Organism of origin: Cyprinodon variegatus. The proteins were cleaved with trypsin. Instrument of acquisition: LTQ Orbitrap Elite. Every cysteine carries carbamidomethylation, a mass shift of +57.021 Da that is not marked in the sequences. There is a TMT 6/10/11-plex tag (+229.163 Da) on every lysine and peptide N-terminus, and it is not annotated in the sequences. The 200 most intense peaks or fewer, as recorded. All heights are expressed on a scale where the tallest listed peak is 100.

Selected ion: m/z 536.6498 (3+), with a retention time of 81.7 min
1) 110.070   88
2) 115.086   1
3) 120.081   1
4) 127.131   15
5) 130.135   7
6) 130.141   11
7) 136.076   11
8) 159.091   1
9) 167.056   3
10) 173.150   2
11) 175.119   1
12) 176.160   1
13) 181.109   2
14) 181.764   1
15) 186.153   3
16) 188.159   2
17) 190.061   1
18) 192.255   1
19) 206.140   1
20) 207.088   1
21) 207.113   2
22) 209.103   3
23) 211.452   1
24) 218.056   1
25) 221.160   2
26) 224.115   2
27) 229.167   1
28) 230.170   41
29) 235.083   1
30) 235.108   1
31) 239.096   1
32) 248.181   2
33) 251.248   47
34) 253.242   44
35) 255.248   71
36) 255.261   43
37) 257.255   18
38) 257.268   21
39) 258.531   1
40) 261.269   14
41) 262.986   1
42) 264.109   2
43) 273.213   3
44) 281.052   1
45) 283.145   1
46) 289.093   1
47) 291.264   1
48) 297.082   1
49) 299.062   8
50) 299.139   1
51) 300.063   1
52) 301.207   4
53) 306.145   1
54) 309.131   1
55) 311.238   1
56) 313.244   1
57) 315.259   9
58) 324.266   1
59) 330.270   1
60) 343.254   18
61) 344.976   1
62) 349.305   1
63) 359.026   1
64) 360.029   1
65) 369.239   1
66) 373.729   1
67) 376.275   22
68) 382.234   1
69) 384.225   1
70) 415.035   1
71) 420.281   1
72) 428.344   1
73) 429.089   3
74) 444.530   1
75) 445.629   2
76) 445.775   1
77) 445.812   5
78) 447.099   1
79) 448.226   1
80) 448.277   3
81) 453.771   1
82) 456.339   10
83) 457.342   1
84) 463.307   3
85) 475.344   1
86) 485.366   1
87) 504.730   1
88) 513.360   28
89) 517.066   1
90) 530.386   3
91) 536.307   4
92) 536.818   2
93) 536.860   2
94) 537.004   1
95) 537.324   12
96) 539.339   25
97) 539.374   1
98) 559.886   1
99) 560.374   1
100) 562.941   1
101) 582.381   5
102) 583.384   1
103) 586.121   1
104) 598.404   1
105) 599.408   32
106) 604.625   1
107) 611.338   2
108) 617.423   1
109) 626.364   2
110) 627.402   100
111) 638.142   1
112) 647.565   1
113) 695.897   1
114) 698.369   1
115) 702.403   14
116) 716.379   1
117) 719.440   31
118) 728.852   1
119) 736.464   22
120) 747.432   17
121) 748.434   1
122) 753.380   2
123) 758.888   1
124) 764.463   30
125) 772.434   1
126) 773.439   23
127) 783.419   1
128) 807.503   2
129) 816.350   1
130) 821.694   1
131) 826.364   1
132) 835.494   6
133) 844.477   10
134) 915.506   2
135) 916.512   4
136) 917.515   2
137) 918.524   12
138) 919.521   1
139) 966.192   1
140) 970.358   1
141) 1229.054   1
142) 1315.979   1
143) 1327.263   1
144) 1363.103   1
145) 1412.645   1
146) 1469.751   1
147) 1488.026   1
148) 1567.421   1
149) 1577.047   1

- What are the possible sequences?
  #1 IIGNHAAYYK, 99%

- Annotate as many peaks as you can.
  imm. H (110.070), tag reporter (127.131), tag reporter (130.135), tag reporter (130.141), imm. Y (136.076), int. HA-CO (181.109), int. AY-CO (207.113), int. HA (209.103), whole tag (230.170), int. AY (235.108), int. AAY (306.145), int. GNH (309.131), a1 (315.259), b1 (343.254), b5-H2O²⁺ (373.729), y1 (376.275), a2 (428.344), b7²⁺ (453.771), b2 (456.339), b2+i (457.342), a3 (485.366), b3 (513.360), y2 (539.339), a4 (599.408), b4 (627.402), y3 (702.403), a5 (736.464), b5-NH3 (747.432), b5-NH3+i (748.434), b5 (764.463), y4 (773.439), a6 (807.503), b6 (835.494), y5 (844.477)

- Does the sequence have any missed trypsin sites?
  None.

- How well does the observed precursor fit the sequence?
  The computed m/z is 536.6485; the error is therefore +2.4 ppm.

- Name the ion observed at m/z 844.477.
  m/z 844.477 is due to y5, that is, the last 5 residues (AAYYK), charge 1+.